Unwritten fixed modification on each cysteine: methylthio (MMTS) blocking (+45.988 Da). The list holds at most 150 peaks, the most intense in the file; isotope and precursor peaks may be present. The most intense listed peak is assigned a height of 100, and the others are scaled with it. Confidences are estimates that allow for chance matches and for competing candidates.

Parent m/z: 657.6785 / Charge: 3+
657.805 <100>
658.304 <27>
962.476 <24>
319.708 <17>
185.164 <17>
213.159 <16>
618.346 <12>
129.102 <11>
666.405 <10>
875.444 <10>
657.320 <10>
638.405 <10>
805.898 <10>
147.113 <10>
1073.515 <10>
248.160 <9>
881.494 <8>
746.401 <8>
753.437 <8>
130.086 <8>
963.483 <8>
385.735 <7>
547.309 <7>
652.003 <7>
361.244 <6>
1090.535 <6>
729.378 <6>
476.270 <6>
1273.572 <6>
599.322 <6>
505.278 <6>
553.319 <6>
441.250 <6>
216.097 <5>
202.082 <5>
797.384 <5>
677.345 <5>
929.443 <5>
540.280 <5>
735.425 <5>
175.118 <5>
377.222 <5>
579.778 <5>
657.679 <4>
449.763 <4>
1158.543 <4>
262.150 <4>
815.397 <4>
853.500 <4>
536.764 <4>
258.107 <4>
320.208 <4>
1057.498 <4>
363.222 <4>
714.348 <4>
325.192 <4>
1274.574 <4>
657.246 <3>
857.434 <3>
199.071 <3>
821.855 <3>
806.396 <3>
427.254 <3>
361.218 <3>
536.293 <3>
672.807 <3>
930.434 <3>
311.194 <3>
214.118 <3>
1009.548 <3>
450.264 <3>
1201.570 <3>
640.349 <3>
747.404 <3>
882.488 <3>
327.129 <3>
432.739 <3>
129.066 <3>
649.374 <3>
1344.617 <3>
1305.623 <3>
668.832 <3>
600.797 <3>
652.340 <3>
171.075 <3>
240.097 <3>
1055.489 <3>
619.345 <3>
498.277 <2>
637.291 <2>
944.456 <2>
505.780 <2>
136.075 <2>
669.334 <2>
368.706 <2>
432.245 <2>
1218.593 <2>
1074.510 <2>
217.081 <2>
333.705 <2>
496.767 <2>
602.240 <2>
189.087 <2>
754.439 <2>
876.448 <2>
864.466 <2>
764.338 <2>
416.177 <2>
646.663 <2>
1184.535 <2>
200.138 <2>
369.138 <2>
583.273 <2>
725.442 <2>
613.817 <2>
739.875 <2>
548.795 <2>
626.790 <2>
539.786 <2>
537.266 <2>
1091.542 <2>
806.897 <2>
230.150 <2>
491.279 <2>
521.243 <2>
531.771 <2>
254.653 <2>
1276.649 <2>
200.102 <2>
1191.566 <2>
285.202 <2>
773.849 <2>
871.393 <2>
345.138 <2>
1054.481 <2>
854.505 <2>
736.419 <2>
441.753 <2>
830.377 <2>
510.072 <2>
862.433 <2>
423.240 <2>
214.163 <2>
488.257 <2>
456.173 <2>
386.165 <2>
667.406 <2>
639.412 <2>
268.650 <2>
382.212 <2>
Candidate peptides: {"KRGPNISQQSEQAADLTK": "confident"}
Modified residues: none
Monoisotopic mass: 1970.0181 Da
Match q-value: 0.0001
Precursor neutral mass: 1970.014 Da
Annotated peaks: 129.102 [y1-H2O]; 130.086 [y1-NH3]; 147.113 [y1]; 189.087 [internal SE-CO]; 199.071 [internal SE-H2O]; 200.102 [internal QA]; 216.097 [internal SQ]; 217.081 [internal SE]; 230.150 [y2-H2O]; 240.097 [internal EQ-H2O]; 248.160 [y2]; 258.107 [internal EQ]; 268.650 [b5-NH3(2+)]; 285.202 [b2]; 327.129 [internal QSE-H2O]; 333.705 [b6(2+)]; 345.138 [internal QSE]; 361.244 [y3]; 368.706 [b7-NH3(2+)]; 377.222 [b7(2+)]; 386.165 [internal QAAD]; 416.177 [internal SEQA]; 432.245 [b8-H2O(2+)]; 432.739 [b8-NH3(2+)]; 441.250 [b8(2+)]; 441.753 [b8(2+) isotope]; 476.270 [y4]; 496.767 [b9-NH3(2+)]; 505.278 [b9(2+)]; 505.780 [b9(2+) isotope]; 536.293 [b5-NH3]; 536.764 [y10-H2O(2+)]; 537.266 [y10-H2O(2+) isotope]; 539.786 [b10-H2O(2+)]; 540.280 [b10-NH3(2+)]; 547.309 [y5]; 548.795 [b10(2+)]; 553.319 [b5]; 600.797 [y11-H2O(2+)]; 618.346 [y6]; 619.345 [y6 isotope]; 638.405 [a6]; 639.412 [a6 isotope]; 649.374 [b6-NH3]; 652.003 [prec-NH3(3+)]; 652.340 [prec-NH3(3+) isotope]; 657.679 [prec(3+)]; 666.405 [b6]; 667.406 [b6 isotope]; 668.832 [b12-NH3(2+)]; 669.334 [b12-NH3(2+) isotope]; 677.345 [b12(2+)]; 725.442 [a7]; 729.378 [y7-NH3]; 735.425 [b7-H2O]; 739.875 [b14-NH3(2+)]; 746.401 [y7]; 747.404 [y7 isotope]; 753.437 [b7]; 754.439 [b7 isotope]; 797.384 [b15-NH3(2+)]; 805.898 [b15(2+)]; 806.396 [b15(2+) isotope]; 806.897 [b15(2+) 2nd isotope]; 853.500 [a8]; 854.505 [a8 isotope]; 857.434 [y8-H2O]; 862.433 [b16(2+)]; 864.466 [b8-NH3]; 875.444 [y8]; 876.448 [y8 isotope]; 881.494 [b8]; 962.476 [y9]; 963.483 [y9 isotope]; 1009.548 [b9]; 1073.515 [y10-NH3]; 1074.510 [y10-NH3 isotope]; 1090.535 [y10]; 1091.542 [y10 isotope]; 1201.570 [y11-NH3]; 1218.593 [y11]; 1305.623 [y12]

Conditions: Source species: Marchantia polymorpha. Cleavage enzyme: trypsin. Acquisition: HCD on Orbitrap Exploris 480.